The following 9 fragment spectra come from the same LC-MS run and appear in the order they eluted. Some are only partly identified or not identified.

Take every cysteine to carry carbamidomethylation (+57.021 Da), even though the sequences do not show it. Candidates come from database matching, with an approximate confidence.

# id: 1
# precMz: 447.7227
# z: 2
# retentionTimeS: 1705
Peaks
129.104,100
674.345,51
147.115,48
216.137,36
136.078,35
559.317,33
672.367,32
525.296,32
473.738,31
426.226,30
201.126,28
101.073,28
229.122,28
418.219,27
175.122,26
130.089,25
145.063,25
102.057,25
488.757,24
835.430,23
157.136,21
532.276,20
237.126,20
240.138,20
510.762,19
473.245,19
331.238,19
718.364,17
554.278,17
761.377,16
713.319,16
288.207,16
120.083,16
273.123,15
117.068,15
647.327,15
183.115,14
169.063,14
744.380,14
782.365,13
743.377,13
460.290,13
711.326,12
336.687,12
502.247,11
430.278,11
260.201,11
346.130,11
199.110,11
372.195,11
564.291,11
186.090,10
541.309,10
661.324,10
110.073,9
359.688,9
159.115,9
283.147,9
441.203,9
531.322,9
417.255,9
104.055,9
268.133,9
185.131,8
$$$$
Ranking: no reliable match
Precursor neutral mass: 893.431 Da

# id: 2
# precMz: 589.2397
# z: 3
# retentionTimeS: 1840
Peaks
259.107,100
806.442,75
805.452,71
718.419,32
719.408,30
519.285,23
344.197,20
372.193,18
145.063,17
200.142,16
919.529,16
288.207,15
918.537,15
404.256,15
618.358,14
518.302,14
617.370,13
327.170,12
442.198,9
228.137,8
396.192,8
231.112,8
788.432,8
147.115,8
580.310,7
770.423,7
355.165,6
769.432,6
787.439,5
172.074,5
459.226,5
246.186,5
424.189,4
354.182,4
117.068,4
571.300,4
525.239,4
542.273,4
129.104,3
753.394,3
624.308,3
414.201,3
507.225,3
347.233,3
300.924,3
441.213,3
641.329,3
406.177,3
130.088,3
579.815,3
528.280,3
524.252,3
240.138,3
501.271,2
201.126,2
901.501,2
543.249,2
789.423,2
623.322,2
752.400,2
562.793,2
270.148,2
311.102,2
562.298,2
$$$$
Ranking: no confident match
Precursor neutral mass: 1764.697 Da

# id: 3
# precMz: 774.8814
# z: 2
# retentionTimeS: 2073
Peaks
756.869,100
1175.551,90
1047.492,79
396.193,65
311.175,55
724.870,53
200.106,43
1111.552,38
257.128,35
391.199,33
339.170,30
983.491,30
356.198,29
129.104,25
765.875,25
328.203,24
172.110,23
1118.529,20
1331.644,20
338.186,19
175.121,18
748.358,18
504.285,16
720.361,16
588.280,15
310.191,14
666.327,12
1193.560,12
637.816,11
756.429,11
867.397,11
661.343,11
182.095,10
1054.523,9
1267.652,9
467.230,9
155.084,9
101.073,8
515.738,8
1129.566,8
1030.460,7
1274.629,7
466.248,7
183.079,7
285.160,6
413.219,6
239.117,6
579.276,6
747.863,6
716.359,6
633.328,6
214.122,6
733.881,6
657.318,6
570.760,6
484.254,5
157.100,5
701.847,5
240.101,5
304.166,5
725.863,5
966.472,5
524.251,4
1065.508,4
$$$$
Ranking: no reliable match
Precursor neutral mass: 1547.748 Da

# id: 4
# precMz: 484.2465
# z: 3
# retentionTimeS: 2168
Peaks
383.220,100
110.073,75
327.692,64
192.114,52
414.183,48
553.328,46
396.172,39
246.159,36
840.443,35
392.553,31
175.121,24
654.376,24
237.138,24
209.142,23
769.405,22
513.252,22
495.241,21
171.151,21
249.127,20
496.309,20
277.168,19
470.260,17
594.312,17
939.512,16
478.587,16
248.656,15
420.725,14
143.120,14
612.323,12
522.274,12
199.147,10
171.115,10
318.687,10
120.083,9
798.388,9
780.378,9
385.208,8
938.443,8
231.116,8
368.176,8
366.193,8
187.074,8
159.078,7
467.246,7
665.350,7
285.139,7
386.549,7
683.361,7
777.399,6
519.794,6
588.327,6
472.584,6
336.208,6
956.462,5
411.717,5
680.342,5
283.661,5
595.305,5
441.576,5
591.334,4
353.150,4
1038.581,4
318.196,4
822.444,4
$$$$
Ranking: unassigned
Precursor neutral mass: 1449.718 Da

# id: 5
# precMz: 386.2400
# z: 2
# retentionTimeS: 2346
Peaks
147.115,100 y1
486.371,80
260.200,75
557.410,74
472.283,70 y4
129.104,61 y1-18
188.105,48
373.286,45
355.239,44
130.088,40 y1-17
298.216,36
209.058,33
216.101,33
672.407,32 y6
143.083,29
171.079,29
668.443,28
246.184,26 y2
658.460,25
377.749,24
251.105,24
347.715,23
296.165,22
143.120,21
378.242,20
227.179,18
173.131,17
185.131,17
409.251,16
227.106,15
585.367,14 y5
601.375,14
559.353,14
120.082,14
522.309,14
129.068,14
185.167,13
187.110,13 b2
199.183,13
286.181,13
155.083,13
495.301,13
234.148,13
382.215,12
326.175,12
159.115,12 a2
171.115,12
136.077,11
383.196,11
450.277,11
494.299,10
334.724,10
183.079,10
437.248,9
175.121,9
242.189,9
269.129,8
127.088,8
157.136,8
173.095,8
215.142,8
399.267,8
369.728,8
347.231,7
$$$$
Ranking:
1. VSIPEVK (prob. 0.50)
2. anything else (prob. 0.50)
Precursor neutral mass: 770.465 Da
Looks chimeric with: NTALIIK/2 at m/z 386.76, with b2 = 216.101, y2 = 260.200, y3 = 373.286, y4 = 486.371, y5 = 557.410, y6 = 658.460

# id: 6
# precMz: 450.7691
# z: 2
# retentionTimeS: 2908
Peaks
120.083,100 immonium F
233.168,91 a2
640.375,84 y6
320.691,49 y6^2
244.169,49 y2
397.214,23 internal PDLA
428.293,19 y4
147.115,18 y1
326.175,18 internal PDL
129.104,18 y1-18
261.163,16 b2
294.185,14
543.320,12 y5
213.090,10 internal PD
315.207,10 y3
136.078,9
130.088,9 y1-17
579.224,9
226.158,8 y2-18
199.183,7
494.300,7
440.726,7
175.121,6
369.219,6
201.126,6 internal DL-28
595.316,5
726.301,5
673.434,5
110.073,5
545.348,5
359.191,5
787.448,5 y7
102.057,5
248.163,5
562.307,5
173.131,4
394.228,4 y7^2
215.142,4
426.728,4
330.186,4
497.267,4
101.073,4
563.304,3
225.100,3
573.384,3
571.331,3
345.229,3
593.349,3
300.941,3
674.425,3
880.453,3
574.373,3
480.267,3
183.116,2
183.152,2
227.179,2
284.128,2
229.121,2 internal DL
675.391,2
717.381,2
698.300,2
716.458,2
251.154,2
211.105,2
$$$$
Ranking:
1. LFPDLAPK (prob. 0.98)
Theoretical neutral mass: 899.5117 Da
Backbone bonds with an ion: 7 of 7
Source protein: Peptidyl-prolyl cis-trans isomerase (RAK27_00035, A0AAW9JKY5)
Taxon: Carnobacterium maltaromaticum
Precursor neutral mass: 899.524 Da
Residues whose order the peaks leave open: none

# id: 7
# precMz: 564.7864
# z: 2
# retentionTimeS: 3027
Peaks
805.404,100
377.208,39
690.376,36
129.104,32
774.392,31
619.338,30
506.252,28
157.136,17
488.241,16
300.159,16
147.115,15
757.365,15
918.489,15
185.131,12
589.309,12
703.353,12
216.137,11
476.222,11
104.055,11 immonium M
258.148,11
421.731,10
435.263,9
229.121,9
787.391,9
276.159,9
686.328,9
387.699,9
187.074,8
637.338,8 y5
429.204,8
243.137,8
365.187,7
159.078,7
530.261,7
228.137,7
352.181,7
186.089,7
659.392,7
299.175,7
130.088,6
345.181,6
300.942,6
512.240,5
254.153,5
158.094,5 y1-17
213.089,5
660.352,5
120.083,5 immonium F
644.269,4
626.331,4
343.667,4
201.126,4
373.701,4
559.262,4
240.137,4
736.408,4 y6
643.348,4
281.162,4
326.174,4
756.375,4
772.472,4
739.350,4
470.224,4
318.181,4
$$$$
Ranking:
1. GGMFVYAIDR (prob. 0.55)
2. anything else (prob. 0.45)
Precursor neutral mass: 1127.558 Da

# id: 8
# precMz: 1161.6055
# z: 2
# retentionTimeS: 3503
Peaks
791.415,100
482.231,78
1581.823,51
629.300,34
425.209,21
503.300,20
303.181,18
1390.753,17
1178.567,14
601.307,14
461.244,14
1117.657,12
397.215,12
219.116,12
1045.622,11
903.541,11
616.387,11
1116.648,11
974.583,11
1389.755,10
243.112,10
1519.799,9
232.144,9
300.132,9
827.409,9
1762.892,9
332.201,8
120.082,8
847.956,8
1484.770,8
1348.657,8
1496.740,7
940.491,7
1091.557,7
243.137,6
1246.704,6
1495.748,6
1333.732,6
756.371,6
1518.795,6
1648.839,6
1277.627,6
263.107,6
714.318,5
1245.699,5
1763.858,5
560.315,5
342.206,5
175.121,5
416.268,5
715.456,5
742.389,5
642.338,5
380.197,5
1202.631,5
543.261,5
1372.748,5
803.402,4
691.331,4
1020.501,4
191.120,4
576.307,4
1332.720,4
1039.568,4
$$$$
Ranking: unidentified
Precursor neutral mass: 2321.196 Da

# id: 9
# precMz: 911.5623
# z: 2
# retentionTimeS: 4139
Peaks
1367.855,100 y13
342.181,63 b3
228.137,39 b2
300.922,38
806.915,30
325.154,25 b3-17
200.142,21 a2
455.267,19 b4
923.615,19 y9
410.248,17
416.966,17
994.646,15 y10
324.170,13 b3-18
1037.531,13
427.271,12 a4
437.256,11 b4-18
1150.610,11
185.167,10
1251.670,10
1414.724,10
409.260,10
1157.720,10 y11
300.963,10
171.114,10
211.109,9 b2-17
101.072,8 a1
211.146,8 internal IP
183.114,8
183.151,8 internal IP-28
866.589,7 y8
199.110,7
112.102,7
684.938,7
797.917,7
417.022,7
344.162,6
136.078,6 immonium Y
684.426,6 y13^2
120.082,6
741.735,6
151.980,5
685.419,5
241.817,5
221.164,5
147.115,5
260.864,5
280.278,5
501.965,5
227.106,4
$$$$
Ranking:
1. QVNIPIYAGPLALALIR (prob. 0.90)
Theoretical neutral mass: 1821.0876 Da
Backbone bonds with an ion: 7 of 16
Source protein: Ribonuclease J (rnj, A0AAW9K8Y8)
Taxon: Carnobacterium maltaromaticum
Precursor neutral mass: 1821.110 Da
Residues whose order the peaks leave open: Q1-V2, P5-I6, P10-R17

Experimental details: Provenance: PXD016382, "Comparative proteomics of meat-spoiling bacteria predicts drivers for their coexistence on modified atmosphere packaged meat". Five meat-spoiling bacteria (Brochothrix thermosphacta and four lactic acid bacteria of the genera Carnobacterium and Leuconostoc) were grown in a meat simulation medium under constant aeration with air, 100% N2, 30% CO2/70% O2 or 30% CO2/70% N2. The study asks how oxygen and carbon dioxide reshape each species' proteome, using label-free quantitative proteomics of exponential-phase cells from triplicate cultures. Sample details: material: bacterial cells; medium: meat simulation medium; time: exponential growth phase. For digestion, trypsin was used. Data were collected with HCD fragmentation on Q Exactive HF-X.